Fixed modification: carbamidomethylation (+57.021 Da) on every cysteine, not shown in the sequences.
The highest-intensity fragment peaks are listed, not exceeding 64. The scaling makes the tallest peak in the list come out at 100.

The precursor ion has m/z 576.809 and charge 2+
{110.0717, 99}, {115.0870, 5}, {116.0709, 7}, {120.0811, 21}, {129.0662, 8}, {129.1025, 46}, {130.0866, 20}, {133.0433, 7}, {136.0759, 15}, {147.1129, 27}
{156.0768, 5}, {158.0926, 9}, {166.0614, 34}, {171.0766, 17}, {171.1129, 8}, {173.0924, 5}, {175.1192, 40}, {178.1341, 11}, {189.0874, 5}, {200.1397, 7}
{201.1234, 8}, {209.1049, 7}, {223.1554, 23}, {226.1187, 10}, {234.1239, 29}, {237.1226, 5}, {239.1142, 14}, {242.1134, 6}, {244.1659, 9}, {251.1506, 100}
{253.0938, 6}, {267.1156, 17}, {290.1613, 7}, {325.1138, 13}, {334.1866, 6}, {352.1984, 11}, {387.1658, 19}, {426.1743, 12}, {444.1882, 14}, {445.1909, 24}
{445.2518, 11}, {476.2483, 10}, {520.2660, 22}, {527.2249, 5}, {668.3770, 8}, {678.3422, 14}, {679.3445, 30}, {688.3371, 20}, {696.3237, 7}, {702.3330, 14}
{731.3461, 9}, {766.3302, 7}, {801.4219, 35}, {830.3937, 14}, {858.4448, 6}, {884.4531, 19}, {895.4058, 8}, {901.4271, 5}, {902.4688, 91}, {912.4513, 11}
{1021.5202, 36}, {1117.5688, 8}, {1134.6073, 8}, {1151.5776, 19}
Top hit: LHTLNENVGR (confident, 99%)
Chemical formula: C48H81N17O16; Monoisotopic mass: 1151.6047 Da; Share of listed intensity explained: 46%; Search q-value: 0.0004; Precursor neutral mass: 1151.603 Da; Order not shown by the fragments: N5-E6, N7-G9
Fragment ions:
immonium H: 110.07
y1-NH3: 158.09
y1: 175.12
a2: 223.16
HT internal: 239.11
b2: 251.15
b3-H2O: 334.19
b3: 352.20
y4: 445.25
y9++: 520.27
y6: 688.34
y7: 801.42
y8-H2O: 884.45
y8: 902.47
y9-H2O: 1021.52

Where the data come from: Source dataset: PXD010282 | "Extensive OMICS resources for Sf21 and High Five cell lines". Species in the dataset: Spodoptera frugiperda and Trichoplusia ni. The sample: strain: Sf21; material: cells; extract: tryptic peptides, high pH reversed-phase prefractionated; method: MaxQuant Andromeda peak list, HCD FTMS. Proteolysis: trypsin. Note that fragments of known charge are reported as if singly charged.